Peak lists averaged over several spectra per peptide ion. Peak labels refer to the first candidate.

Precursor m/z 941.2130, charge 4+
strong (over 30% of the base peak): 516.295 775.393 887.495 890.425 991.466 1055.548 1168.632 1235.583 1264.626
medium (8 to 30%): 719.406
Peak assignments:
y(4)	516.295
y(6)	775.393
y(7)	890.425
y(8)	991.466
b(9)	1055.548
b(10)	1168.632
y(10)	1235.583
Best candidate: FIQSTLHLDIPEDYQERLQAEPFTDC[Carbamidomethyl]VPMLR (prob. 0.60)

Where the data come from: The sample originates from Escherichia coli. Spectra were acquired by HCD fragmentation.